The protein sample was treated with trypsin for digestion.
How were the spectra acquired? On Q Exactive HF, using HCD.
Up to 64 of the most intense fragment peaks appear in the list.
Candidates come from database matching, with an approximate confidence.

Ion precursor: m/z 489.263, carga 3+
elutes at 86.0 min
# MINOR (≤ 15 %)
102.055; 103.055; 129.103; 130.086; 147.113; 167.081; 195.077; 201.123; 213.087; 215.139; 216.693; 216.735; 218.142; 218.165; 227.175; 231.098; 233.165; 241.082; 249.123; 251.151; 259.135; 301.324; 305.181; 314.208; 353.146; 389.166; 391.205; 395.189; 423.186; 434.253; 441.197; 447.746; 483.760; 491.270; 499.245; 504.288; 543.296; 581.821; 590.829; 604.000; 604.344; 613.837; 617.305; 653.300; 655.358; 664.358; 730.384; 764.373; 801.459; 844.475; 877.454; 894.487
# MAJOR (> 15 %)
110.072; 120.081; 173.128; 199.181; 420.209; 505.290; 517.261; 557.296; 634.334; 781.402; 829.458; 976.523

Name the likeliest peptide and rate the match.
EESLLLFEAMRK
Match confidence: confident, 99%

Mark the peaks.
  120.081 F immonium
  781.402 y6
  634.334 y5
  505.290 y4
  173.128 SL-28 internal
  199.181 LL-28 internal
  894.487 y7
  147.113 y1
  504.288 y8^2
  201.123 SL internal
  391.205 y6^2
  447.746 y7^2
  227.175 LL internal
  129.103 y1-18
  130.086 y1-17
  241.082 b2-18
  764.373 y6-17
  314.208 SLL internal
  604.344 y10^2
  617.305 y5-17
  877.454 y7-17
  102.055 a1
  231.098 a2
  441.197 b4-18
  434.253 y3
Likely interfering peptide: FPRYAEIVHLTLPDGTK, charge 4, m/z 490.02; its peaks: y3 305.181, y4 420.209, y5 517.261, y8 844.475, b8 976.523